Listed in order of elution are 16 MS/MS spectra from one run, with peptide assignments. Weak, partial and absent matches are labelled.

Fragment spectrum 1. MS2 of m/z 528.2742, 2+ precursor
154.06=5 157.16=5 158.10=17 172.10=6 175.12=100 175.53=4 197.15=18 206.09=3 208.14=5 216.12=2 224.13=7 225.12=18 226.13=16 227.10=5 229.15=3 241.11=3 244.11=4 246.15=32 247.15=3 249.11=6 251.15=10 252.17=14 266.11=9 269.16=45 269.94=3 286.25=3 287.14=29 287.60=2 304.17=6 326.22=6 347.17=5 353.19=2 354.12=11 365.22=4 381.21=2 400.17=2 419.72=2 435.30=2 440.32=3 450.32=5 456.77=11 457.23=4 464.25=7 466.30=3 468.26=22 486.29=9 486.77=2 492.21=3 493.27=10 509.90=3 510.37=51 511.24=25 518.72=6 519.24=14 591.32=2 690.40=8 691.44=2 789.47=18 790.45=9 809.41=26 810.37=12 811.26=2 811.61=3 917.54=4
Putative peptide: HQVVVMDAR at M+1 (99%)
What each peak is:
175.12,y1
246.15,y2
287.14,y5-H2O++
809.41,b7
789.47,y7
158.10,y1-NH3
810.37,b7 M+1
266.11,b2
790.45,y7 M+1
690.40,y6
464.25,b4
249.11,b2-NH3
347.17,b3-H2O
157.16,y1-H2O
365.22,b3
917.54,y8
492.21,y4
229.15,y2-NH3
691.44,y6 M+1
591.32,y5

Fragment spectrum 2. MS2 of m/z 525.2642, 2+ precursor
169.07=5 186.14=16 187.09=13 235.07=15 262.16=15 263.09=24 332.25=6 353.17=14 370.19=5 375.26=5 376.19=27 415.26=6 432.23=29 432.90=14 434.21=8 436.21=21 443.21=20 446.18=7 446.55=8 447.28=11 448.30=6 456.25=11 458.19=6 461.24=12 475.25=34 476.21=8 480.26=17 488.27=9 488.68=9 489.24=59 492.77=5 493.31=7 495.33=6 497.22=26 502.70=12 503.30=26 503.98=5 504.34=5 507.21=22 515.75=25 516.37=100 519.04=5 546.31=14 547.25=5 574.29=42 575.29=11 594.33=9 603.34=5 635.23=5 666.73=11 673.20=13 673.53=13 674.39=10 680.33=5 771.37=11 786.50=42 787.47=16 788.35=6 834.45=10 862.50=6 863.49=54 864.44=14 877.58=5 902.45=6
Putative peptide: MMLVAGNANK at M+1 (99%)
What each peak is:
574.29,y6
786.50,y8
475.25,b4
376.19,b3
503.30,y5
515.75,precursor-H2O++
263.09,b2
787.47,y8 M+1
235.07,a2
546.31,b5
673.53,y7
771.37,b8-NH3
447.28,a4
575.29,y6 M+1
476.21,b4 M+1
446.18,y4
902.45,b9
332.25,y3
458.19,b4-NH3
547.25,b5 M+1
603.34,b6

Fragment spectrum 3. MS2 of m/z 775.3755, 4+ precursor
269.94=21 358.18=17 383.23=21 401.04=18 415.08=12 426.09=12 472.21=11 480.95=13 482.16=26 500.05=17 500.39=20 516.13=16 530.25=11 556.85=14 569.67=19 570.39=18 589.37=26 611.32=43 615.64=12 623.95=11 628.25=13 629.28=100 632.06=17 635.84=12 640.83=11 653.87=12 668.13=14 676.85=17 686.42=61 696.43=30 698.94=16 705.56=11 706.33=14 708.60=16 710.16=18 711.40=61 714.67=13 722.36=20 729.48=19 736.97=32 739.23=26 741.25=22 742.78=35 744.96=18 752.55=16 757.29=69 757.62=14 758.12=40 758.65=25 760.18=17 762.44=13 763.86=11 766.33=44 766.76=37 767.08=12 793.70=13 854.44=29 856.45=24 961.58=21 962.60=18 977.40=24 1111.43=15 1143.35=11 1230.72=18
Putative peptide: PASSSNRPSNISTATSPNVSSTTASPHLDSK (35%); or anything else (65%)
What each peak is:
766.33,y7-NH3
696.43,y6
854.44,y8
739.23,y22+++
722.36,y14++
1230.72,y12
500.05,b10++
1111.43,b11

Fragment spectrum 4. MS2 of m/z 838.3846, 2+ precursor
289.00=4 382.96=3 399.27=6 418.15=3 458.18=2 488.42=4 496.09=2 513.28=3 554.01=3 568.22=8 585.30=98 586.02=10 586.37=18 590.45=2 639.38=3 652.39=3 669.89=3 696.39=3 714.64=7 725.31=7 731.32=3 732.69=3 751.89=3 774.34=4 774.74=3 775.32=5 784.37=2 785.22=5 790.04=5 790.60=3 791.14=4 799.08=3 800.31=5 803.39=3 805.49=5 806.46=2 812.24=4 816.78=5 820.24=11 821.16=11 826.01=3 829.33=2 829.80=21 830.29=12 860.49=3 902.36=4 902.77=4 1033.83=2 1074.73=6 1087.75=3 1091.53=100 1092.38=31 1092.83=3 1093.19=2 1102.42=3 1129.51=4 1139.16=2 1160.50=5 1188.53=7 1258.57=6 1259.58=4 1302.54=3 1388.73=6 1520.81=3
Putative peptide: RLEAN(deam)GMENIEENR (75%); or anything else (25%)
What each peak is:
1091.53,y9
585.30,b5
1092.38,y9 M+1
830.29,precursor-NH3++
568.22,b5-NH3
1188.53,y10-H2O
399.27,b3
1258.57,b11
902.36,b8
1129.51,b10
774.34,y6
418.15,y3
639.38,y11++

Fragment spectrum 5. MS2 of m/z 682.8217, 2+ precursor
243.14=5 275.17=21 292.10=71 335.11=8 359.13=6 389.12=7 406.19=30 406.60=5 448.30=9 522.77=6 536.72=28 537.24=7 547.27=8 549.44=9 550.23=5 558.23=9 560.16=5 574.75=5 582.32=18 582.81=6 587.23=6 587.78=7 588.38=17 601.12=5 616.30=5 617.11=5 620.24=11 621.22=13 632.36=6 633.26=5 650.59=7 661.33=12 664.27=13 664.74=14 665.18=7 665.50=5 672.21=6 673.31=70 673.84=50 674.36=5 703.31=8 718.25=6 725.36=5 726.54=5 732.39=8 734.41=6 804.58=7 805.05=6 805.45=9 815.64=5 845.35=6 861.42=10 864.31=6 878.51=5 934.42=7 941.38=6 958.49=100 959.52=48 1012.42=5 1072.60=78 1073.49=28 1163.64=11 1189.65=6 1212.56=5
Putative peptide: YQNPEANVLC(cam)R at M+1 (99%)
What each peak is:
958.49,y8
1072.60,y9
292.10,b2
673.31,precursor-H2O++
959.52,y8 M+1
406.19,b3
1073.49,y9 M+1
536.72,y9++
275.17,b2-NH3
661.33,y5
861.42,y7
448.30,y3
547.27,y4
335.11,y2
732.39,y6
703.31,b6
389.12,b3-NH3
941.38,y8-NH3
632.36,b5
1189.65,b10
1012.42,b9-NH3

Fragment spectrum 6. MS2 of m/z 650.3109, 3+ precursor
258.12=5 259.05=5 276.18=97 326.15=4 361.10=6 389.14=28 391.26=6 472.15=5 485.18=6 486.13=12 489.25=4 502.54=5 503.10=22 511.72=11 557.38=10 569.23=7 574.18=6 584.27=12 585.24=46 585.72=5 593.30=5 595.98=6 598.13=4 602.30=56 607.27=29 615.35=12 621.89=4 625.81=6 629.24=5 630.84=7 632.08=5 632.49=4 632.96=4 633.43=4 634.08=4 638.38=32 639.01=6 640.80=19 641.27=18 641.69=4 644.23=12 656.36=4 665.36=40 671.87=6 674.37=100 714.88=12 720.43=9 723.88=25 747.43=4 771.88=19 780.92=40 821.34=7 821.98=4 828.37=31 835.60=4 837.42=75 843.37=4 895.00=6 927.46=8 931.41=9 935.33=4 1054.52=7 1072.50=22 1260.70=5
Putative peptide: unidentified

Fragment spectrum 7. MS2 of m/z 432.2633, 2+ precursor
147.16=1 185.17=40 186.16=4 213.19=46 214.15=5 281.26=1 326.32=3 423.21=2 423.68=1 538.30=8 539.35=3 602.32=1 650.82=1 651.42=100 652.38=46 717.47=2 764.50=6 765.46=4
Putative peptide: VLIDYIK (50%); or VIIDYLK (50%)
The sequence fits with Ile and with Leu.
What each peak is (best match):
651.42,y5
652.38,y5 M+1
213.19,b2
185.17,a2
538.30,y4
764.50,y6
765.46,y6 M+1
326.32,b3
539.35,y4 M+1
717.47,b6
147.16,y1

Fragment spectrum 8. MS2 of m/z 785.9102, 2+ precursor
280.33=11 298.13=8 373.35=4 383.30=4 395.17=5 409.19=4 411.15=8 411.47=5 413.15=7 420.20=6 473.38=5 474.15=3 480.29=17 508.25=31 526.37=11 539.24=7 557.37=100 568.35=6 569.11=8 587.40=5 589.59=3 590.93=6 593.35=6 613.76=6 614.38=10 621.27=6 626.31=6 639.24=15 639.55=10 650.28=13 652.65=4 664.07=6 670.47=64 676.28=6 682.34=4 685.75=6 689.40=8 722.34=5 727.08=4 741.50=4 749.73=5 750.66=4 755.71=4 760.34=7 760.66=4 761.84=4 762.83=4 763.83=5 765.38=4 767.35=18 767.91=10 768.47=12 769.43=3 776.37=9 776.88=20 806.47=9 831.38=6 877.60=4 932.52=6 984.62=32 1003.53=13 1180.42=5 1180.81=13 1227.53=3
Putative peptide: EDPIIATAATDGQIR (80%); or anything else (20%)
What each peak is:
776.88,precursor-H2O++
639.24,b6
1003.53,y10
689.40,y6
760.34,y7
831.38,y8
568.35,b5
664.07,y13++
932.52,y9
621.27,b6-H2O
473.38,y4
722.34,b7-H2O

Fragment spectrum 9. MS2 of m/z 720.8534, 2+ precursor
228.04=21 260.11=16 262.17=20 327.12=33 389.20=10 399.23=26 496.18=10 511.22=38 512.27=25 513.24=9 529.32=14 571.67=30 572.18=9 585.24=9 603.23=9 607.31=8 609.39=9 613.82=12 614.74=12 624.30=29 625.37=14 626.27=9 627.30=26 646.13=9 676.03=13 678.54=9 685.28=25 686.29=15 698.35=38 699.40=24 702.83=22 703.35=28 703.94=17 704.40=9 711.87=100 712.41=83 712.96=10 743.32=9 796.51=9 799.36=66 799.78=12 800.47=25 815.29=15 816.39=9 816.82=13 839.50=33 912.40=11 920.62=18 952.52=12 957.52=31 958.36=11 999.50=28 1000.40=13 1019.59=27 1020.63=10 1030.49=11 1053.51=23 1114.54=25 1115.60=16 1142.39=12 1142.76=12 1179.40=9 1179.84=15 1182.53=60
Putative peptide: (fo)-AQVDSLTADLHSR (75%); or anything else (25%)
What each peak is:
711.87,precursor-H2O++
799.36,y7
698.35,y6
511.22,b5-H2O
327.12,b3
624.30,b6-H2O
999.50,y9
399.23,y3
627.30,y5
1114.54,y10
228.04,b2
262.17,y2
1115.60,y10 M+1
529.32,b5
625.37,b6-H2O M+1
1000.40,y9 M+1
912.40,y8 or b9-NH3
743.32,b7
607.31,y11++

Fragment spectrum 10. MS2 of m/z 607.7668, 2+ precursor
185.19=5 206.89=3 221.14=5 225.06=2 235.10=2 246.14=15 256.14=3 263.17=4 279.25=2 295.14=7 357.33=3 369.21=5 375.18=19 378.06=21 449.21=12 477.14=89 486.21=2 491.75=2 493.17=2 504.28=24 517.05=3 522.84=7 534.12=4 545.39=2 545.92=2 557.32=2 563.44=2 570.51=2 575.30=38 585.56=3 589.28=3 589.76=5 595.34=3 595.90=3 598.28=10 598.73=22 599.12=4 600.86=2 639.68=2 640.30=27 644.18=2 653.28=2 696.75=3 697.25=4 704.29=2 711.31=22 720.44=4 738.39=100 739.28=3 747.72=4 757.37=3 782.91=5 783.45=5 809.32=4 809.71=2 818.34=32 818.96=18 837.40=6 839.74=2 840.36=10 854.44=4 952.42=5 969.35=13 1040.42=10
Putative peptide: (fo)-AYDVYAEEAR (90%)
What each peak is:
738.39,y6
477.14,b4
575.30,y5
640.30,b5
504.28,y4
711.31,b6
598.73,precursor-H2O++
378.06,b3
375.18,y3
246.14,y2
969.35,b8
449.21,a4
840.36,b7
1040.42,b9
837.40,y7
952.42,y8
263.17,b2
739.28,y6 M+1
486.21,y4-H2O
235.10,a2
557.32,y5-H2O

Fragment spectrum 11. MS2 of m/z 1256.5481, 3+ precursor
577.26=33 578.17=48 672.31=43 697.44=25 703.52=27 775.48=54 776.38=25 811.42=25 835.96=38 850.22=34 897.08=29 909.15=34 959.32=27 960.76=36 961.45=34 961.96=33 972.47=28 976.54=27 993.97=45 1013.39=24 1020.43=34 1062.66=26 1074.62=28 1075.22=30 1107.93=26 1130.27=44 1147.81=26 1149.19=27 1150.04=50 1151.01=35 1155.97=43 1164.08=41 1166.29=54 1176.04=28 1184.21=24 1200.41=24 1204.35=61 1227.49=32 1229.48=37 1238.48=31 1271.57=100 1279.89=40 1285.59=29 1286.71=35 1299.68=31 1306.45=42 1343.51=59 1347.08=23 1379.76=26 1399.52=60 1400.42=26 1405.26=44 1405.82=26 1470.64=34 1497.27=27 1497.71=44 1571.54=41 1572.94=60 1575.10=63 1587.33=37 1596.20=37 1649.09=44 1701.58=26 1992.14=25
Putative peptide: IGNSVFPGHC(cam)SDPTC(cam)SQFGFTAGGPNGGGQPTPMMAK at M+1 (95%)
What each peak is:
1271.57,b12
1575.10,y31++
1399.52,y15
775.48,y7
1649.09,y32++
1306.45,y26++
1571.54,y17
1470.64,y16
577.26,y5
1285.59,y13
1074.62,y11
1149.19,b21++
1400.42,y15 M+1
697.44,b7-H2O
776.38,y7 M+1
1200.41,y24++
1347.08,b26++

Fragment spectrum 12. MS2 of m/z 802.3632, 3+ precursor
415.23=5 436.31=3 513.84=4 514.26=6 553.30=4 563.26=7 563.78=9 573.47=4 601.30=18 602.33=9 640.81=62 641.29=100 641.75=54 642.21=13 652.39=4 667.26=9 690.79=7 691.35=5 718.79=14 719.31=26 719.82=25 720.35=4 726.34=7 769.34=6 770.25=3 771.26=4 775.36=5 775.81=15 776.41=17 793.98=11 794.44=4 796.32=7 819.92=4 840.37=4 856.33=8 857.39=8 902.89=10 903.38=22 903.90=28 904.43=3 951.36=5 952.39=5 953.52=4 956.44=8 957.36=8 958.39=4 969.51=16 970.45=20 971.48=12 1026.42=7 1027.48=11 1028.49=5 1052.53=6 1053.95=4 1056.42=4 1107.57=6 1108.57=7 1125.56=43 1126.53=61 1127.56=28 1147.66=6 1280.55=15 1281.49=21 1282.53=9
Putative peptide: unknown

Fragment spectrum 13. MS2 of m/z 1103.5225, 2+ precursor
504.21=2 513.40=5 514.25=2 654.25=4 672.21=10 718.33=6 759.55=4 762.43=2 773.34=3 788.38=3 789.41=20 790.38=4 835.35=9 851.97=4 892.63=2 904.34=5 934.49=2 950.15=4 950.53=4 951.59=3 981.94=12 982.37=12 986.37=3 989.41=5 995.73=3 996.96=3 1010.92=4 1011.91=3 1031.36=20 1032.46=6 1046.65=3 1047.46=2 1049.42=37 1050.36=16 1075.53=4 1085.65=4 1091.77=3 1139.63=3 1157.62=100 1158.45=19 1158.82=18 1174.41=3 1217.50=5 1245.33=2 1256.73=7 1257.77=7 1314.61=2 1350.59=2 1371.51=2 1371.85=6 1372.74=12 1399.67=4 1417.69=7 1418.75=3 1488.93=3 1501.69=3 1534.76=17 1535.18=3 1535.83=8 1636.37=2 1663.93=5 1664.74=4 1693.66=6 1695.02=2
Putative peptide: N(deam)GAPTTEYDVPASIAANSDIAK (80%); or anything else (20%)
What each peak is:
1157.62,y12
1049.42,b10
1031.36,b10-H2O
789.41,y8
1158.45,y12 M+1
1534.76,y15
1050.36,b10 M+1
981.94,y19++
672.21,b7
835.35,b8
1256.73,y13
1257.77,y13 M+1
1417.69,b14
718.33,y7
1371.85,y14
1663.93,y16
989.41,y10
1217.50,b12
1664.74,y16 M+1
654.25,b7-H2O
790.38,y8 M+1
1399.67,b14-H2O
1139.63,y12-H2O
1418.75,b14 M+1

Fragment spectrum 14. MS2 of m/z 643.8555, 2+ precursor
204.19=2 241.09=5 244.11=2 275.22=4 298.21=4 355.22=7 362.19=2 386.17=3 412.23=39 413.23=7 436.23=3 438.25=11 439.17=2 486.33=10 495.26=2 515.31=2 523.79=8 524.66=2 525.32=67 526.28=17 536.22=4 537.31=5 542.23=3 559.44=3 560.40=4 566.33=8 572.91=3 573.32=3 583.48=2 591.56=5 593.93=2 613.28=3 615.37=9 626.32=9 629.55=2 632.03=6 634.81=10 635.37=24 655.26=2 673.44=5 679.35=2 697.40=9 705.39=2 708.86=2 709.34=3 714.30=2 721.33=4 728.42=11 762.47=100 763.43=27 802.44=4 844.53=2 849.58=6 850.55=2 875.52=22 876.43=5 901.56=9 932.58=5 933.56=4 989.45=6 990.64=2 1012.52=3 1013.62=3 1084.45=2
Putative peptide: (fo)-VIGGGLPVGAYAGK (90%)
What each peak is:
762.47,y8
525.32,b6
412.23,b5
763.43,y8 M+1
875.52,y9
526.28,b6 M+1
438.25,y4
634.81,precursor-H2O++
523.79,y12++
566.33,y6
413.23,b5 M+1
355.22,b4
849.58,b10
876.43,y9 M+1
932.58,y10
241.09,b2
275.22,y3
298.21,b3
1012.52,b11
1013.62,b11 M+1
850.55,b10 M+1
204.19,y2
439.17,y4 M+1
495.26,y11++

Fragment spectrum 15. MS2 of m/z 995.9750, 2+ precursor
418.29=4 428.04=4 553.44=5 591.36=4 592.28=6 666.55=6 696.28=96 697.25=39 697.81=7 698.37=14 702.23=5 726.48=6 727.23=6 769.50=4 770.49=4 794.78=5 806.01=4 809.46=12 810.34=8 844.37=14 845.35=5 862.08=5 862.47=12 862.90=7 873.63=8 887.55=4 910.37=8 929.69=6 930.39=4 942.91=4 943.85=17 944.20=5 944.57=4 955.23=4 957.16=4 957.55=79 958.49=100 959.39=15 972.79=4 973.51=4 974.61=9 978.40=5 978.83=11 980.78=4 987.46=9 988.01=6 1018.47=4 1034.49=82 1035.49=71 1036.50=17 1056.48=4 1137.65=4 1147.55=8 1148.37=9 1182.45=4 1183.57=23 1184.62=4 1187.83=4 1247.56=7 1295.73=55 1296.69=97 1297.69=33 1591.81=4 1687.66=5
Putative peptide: MGVASNHFIPGALPGC(cam)IYS (90%)
What each peak is:
696.28,y6
1034.49,y10
957.55,b9
1295.73,b13
943.85,b18++
844.37,b8
809.46,y7
1147.55,y11
810.34,y7 M+1
845.35,b8 M+1
930.39,y18++
1182.45,b12
1591.81,b16-H2O
418.29,a5
428.04,b5-H2O

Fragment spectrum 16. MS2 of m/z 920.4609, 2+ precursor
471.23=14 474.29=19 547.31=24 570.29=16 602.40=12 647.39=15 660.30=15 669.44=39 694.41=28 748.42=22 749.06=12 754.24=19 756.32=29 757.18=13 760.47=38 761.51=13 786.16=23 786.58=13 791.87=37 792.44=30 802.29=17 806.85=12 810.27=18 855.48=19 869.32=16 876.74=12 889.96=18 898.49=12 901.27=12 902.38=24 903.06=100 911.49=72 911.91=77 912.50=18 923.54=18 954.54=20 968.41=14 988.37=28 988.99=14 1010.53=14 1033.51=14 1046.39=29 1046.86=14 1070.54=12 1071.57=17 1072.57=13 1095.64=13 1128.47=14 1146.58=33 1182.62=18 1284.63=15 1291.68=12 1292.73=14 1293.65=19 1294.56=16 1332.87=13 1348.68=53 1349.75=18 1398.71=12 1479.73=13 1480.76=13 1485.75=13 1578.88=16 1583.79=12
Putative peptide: (fo)-QTPHGGTLVNLFGEVDK (85%); or anything else (15%)
What each peak is:
911.91,precursor-H2O++
1348.68,y13
791.87,y15++
1146.58,b11
694.41,y6
902.38,b9-NH3
547.31,y5
474.29,b4-H2O
1293.65,b12
1349.75,y13 M+1
802.29,b8-H2O
1578.88,b15
1294.56,b12 M+1
1128.47,b11-H2O
1033.51,b10
1485.75,y14
1480.76,b14 M+1
1479.73,b14
1291.68,y12

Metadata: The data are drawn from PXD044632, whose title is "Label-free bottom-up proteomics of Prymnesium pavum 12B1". Organism(s): Prymnesium parvum. Sample details: strain: 12B1; material: lyophilized cell pellet; extract: tryptic peptides (urea/SDS lysate). Protein digestion was performed with trypsin. How were the spectra acquired? On Orbitrap Fusion, using CID. Fragment m/z values are accurate only to about 0.5.